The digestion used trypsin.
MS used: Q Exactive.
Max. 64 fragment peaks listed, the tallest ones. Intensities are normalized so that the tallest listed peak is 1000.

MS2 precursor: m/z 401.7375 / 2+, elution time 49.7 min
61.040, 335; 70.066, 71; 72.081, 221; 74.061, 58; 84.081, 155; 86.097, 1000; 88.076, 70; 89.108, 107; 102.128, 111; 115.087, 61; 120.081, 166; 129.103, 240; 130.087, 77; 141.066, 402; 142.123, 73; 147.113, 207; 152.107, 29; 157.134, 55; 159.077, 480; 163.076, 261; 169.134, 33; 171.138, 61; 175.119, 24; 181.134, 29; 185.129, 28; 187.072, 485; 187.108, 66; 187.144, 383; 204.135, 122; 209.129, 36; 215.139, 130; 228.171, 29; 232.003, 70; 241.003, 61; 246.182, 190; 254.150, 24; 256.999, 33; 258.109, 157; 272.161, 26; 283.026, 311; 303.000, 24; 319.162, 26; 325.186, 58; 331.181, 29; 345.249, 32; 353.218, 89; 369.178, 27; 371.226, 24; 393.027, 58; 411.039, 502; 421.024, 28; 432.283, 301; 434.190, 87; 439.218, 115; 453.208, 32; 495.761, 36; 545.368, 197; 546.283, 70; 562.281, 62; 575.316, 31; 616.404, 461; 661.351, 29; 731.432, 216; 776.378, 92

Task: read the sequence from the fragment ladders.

The precursor at m/z 401.7375 with charge 2+ has a neutral mass of 801.460 Da.

For the y series, read from the C-terminus and start from water plus a proton (19.018):
y1 147.113: +128.095 = K
y2 246.182: +99.069 = V
y3 345.249: +99.067 = V
y4 432.283: +87.034 = S
y5 545.368: +113.085 = L/I
y6 616.404: +71.036 = A
y7 731.432: +115.028 = D
From the last y ion up to MH+: 71.04 = A

The b ions, taken from the N-terminus, build up from a proton (1.007):
b? 187.072: +186.065 = possibly W, or A + D, or E + G (order not shown)
b? 258.109: +71.037 = A

The peptide ADALSVVK is the match, with a theoretical mass of 801.460 Da. Telling L from I takes more than these masses.

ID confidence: 0.99
Annotated peaks:
mz,ion
72.081,imm. V
84.081,imm. K-NH3
86.097,imm. L/I
129.103,y1-H2O+
130.087,y1-NH3+
147.113,y1+
157.134,internal-AL-CO
159.077,a2+
185.129,internal-AL
187.072,b2+
187.108,internal-SV
228.171,y2-H2O+
246.182,y2+
254.150,internal-ALS-H2O
258.109,b3+
272.161,internal-ALS
345.249,y3+
432.283,y4+
545.368,y5+
616.404,y6+
731.432,y7+